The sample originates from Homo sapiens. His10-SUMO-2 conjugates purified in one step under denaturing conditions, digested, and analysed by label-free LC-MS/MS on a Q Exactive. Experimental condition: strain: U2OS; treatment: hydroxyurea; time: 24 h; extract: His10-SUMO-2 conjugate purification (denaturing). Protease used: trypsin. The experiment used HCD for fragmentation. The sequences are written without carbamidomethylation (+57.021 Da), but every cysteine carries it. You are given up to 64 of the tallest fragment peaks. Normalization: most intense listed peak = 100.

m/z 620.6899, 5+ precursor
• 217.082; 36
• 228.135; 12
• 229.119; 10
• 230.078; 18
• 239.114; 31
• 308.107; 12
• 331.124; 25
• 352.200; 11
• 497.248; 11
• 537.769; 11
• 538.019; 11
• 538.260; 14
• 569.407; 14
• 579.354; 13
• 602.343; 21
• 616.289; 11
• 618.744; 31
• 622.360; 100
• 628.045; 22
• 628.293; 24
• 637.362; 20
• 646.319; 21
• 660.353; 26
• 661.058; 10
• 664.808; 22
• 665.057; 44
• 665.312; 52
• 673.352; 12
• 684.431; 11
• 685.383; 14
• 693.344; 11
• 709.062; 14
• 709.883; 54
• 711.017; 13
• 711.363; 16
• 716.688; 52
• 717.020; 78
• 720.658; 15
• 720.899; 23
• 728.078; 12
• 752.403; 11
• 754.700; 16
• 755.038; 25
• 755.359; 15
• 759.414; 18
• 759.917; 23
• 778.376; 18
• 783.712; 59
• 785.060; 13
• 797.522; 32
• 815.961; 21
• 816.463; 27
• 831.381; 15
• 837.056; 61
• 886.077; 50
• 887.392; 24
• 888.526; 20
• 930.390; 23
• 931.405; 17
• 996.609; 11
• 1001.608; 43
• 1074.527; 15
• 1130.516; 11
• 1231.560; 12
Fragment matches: 217.082 [b2]; 331.124 [b3]; 616.289 [y10++]; 646.319 [y16+++]; 716.688 [y18+++]; 717.020 [y18+++ 13C]; 754.700 [y19+++]; 755.038 [y19+++ 13C]; 778.376 [b20+++]; 783.712 [y20+++]; 837.056 [y21+++]; 886.077 [y22+++]; 930.390 [y7]; 1074.527 [y18++]; 1130.516 [y9]; 1231.560 [y10]
Candidate: TN[+0.9840]NIFCSNPNHRTPTLTSIYCRGCSK, fairly confident, 85%
Chemical formula: C128H203N41O43S3
Theoretical neutral mass: 3098.4121 Da
Precursor mass error: +0.3 ppm
Bonds covered: 12 of 25
From protein: Protein PML (PML, P29590)
Protein's organism: Homo sapiens
Measured neutral mass: 3098.413 Da
Stretches of unproven order: T1-N2, P9-N10, H11-L16, S18-I19, C21-K26